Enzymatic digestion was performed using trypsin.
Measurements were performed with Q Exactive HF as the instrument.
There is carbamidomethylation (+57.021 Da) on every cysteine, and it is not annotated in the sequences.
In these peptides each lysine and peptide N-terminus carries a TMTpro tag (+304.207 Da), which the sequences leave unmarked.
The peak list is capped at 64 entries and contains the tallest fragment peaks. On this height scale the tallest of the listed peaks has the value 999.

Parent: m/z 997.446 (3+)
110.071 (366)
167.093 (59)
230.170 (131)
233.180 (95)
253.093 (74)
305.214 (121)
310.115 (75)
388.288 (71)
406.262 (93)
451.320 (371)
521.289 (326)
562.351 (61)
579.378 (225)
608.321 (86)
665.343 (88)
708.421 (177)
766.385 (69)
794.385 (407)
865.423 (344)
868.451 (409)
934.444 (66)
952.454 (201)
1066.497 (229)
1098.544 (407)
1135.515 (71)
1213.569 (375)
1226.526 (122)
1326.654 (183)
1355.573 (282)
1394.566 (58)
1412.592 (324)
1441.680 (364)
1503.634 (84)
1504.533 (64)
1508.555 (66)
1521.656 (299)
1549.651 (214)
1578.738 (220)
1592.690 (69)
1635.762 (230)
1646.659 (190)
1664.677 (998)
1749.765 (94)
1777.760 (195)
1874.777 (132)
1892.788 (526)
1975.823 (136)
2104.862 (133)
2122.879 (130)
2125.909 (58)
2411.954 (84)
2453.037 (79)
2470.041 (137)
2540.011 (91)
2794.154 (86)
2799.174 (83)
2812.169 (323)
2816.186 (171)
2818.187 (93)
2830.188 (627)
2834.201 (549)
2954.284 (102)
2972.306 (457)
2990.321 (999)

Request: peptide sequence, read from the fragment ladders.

The neutral mass calculated from the precursor m/z 997.446 and charge 3+ is 2989.316 Da.

Starting from water plus a proton (19.018), the y series reads from the C-terminus:
y1 451.320: +432.302 = K(+304.21)
y2 579.378: +128.058 = Q
y3 708.421: +129.043 = E
y4 868.451: +160.030 = C(+57.02)
y6 1098.544: +230.093 = maybe E + T, or M + V; order not shown
y7 1213.569: +115.025 = D
y8 1326.654: +113.085 = L/I
y9 1441.680: +115.026 = D
y10 1578.738: +137.058 = H
y11 1635.762: +57.024 = G
y? 2125.909: +490.147 = a stretch of undetermined residues
y? 2470.041: +344.132 = a stretch of undetermined residues
Beyond the last y ion, up to the whole peptide (MH+): 520.28 = maybe D + T, or E + S, after taking off the terminal +304.21; order not shown

From the N-terminus, the b series, with one proton (1.007) as its origin:
b1 406.262: +405.255 = T with the terminal +304.21
b2 521.289: +115.027 = D
b3 608.321: +87.032 = S
b4 665.343: +57.022 = G
b5 794.385: +129.042 = E
b6 865.423: +71.038 = A
b7 952.454: +87.031 = S
b8 1066.497: +114.043 = N
b9 1226.526: +160.029 = C(+57.02)
b10 1355.573: +129.047 = E
b11 1412.592: +57.019 = G
b12 1549.651: +137.059 = H
b13 1664.677: +115.026 = D
b14 1777.760: +113.083 = L/I
b15 1892.788: +115.028 = D
b17 2122.879: +230.091 = maybe E + T, or M + V; order not shown
b19 2411.954: +289.075 = maybe C(+57.02) + E; order not shown
b20 2540.011: +128.057 = Q
Mass difference, last b ion to MH+ minus H2O: 432.30 = K(+304.21)

Combined: TDSGEASNCEGHDLD[230.091]CEQK. These steps give only the mass of each gap. Each L may be isoleucine.

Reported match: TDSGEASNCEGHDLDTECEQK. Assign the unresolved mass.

230.091 = TE (calculated 230.090)
The whole peptide comes to 2989.316 Da, against 2989.316 measured.

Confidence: 99%
Peak identities: y1 451.320; y2 579.378; y3 708.421; y4 868.451; y6 1098.544; y7 1213.569; y8 1326.654; y9 1441.680; y10 1578.738; y11 1635.762; y15 2125.909; y19 2470.041; b1 406.262; b2 521.289; b3 608.321; b4 665.343; b5 794.385; b6 865.423; b7 952.454; b8 1066.497; b9 1226.526; b10 1355.573; b11 1412.592; b12 1549.651; b13 1664.677; b14 1777.760; b15 1892.788; b17 2122.879; b19 2411.954; b20 2540.011; y2-NH3 562.351; b7-H2O 934.444; b13-H2O 1646.659; b15-H2O 1874.777; b16-H2O 1975.823; b17-H2O 2104.862; a5 766.385; a12 1521.656; a14 1749.765; prec 2990.321; internal-HD 253.093; internal-GHD 310.115; immonium H 110.071; whole tag 305.214